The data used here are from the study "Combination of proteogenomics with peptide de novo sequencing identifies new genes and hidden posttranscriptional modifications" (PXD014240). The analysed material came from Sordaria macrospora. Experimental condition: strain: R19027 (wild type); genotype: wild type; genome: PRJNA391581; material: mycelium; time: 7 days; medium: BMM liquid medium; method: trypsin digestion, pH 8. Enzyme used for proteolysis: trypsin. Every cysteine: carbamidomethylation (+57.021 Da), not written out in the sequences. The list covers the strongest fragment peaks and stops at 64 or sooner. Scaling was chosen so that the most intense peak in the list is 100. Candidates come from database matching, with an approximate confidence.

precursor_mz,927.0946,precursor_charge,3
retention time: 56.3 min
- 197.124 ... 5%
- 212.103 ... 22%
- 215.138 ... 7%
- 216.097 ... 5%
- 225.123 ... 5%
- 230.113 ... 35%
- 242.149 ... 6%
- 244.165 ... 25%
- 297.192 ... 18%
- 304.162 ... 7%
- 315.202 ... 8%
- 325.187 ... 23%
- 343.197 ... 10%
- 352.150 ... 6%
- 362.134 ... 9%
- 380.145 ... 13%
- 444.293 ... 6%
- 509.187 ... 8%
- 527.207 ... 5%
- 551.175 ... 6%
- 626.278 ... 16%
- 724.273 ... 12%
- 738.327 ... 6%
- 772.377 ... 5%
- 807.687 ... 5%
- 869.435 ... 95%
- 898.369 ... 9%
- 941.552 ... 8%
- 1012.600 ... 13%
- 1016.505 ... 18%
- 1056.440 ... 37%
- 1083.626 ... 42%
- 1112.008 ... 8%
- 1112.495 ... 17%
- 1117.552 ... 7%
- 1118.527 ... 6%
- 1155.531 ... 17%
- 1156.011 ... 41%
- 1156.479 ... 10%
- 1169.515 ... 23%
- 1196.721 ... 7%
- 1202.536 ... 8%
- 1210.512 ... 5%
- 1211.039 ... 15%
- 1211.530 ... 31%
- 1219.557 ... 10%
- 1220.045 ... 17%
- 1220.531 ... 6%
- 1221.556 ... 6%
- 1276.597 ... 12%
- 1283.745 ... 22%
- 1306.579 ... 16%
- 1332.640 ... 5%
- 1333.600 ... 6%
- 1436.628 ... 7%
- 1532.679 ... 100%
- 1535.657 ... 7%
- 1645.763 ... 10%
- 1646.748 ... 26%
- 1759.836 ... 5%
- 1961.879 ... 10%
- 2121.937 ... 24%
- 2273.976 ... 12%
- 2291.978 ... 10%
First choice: GATIQSTCSDILPEHLGTCGTFEER
Confidence in the match: 0.90
PTMs: only the fixed ones; Error: +1.1 ppm; Bond coverage: 9 of 24; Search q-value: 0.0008; Termini: one end was not made by the enzyme
Peak assignments:
m/z 212.103: b3-H2O
m/z 230.113: b3
m/z 304.162: y2
m/z 315.202: a4
m/z 325.187: b4-H2O
m/z 343.197: b4
m/z 898.369: y7
m/z 1056.440: y9
m/z 1169.515: y10
m/z 1210.512: y21-NH3(2+)
m/z 1306.579: y11
m/z 1532.679: y13
m/z 1645.763: y14
m/z 2291.978: y20-NH3